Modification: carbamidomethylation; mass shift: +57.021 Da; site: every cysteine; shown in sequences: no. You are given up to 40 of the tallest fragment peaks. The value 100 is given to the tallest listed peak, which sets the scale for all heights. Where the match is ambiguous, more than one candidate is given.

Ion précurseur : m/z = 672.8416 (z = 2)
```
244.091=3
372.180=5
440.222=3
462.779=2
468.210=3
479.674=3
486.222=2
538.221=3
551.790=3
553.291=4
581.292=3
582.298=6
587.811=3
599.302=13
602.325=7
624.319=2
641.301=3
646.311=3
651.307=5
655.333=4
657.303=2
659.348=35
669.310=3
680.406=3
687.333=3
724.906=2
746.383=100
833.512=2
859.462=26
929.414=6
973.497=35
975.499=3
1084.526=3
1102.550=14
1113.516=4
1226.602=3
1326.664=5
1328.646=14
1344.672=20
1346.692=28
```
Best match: EIENLSGGELQR
Probability: 99%
Calculated mass: 1343.6681 Da
Mass error: +0.4 ppm
Bonds covered: 7 of 11
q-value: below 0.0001
Observed mass: 1343.669 Da
Identified fragments:
- 746.383: y7
- 659.348: y6
- 973.497: y9
- 859.462: y8
- 1344.672: prec
- 1102.550: y10
- 599.302: b5
- 602.325: y5
- 929.414: b9
- 372.180: b3
- 581.292: b5-H2O
- 468.210: b4-H2O
- 244.091: EN internal
- 669.310: b6-NH3
- 1084.526: y10-H2O
- 486.222: b4

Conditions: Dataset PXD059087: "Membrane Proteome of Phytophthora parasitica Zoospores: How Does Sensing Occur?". The sample derives from Phytophthora nicotianae. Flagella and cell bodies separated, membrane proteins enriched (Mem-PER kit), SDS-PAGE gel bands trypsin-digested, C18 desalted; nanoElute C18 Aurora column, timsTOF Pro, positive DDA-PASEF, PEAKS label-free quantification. Conditions of this sample: material: zoospore flagella membrane fraction; time: zoospore stage; medium: V8 liquid medium, then 2% water agar for 7 days, zoospores released in water; extract: membrane-enriched (Mem-PER), SDS-PAGE gel band in-gel tryptic digest. Enzymatic digestion was performed using trypsin. For these measurements the instrument was timsTOF Pro.